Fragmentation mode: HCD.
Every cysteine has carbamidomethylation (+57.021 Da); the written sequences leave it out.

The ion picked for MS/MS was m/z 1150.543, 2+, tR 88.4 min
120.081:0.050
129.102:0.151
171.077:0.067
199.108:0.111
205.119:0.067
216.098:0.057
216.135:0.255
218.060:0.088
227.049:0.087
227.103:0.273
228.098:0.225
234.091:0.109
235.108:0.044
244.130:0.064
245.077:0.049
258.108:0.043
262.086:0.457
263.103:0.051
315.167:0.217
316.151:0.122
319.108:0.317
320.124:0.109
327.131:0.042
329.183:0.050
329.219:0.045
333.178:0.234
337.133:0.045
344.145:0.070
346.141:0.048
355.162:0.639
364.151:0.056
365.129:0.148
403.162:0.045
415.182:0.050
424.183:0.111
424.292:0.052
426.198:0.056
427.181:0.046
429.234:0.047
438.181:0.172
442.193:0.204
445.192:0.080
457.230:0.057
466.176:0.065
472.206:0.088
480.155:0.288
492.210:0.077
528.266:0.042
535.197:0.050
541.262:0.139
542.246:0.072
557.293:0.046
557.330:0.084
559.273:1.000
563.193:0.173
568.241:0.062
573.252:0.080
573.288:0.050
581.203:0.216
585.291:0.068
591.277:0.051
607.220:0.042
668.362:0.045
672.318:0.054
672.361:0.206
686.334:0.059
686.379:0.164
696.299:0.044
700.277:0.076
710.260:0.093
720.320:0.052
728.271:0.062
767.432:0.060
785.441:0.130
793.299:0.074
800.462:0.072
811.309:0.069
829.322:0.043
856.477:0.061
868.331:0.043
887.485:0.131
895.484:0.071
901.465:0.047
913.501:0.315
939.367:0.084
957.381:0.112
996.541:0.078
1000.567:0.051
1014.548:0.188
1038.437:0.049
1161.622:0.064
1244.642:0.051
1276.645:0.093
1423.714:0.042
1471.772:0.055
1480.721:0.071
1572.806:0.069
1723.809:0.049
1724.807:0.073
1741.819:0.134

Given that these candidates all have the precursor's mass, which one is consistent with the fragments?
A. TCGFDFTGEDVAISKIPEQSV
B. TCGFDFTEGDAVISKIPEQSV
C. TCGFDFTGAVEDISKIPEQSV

Option C. Compare the matched b and y ions: 16 for A, 16 for B and 18 for C.

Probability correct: 99%
Annotation: 120.081 -> Imm-F; 199.108 -> PE-CO internal; 205.119 -> y2; 216.098 -> QS internal; 216.135 -> SK internal; 218.060 -> CG internal; 227.103 -> PE internal; 234.091 -> a2; 235.108 -> FD-CO internal; 245.077 -> ED internal; 258.108 -> EQ internal; 262.086 -> b2; 263.103 -> FD internal; 315.167 -> y3-H2O; 316.151 -> y3-NH3; 319.108 -> b3; 320.124 -> GFD internal; 329.183 -> TGAV internal; 329.219 -> ISK internal; 333.178 -> y3; 344.145 -> VED internal; 346.141 -> DFT-H2O internal; 355.162 -> PEQ internal; 364.151 -> DFT internal; 365.129 -> CGF internal; 415.182 -> AVED internal; 438.181 -> a4; 442.193 -> PEQS internal; 445.192 -> y4-NH3; 457.230 -> VEDI internal; 466.176 -> b4; 480.155 -> CGFD internal; 541.262 -> y5-H2O; 542.246 -> y5-NH3; 559.273 -> y5; 563.193 -> b5-H2O; 581.203 -> b5; 672.361 -> y6; 700.277 -> a6; 710.260 -> b6-H2O; 728.271 -> b6; 800.462 -> y7; 811.309 -> b7-H2O; 829.322 -> b7; 868.331 -> b8-H2O; 887.485 -> y8; 939.367 -> b9-H2O; 957.381 -> b9; 1000.567 -> y9; 1038.437 -> b10-H2O; 1244.642 -> y11; 1471.772 -> y14; 1572.806 -> y15; 1723.809 -> b16-H2O; 1724.807 -> b16-NH3; 1741.819 -> b16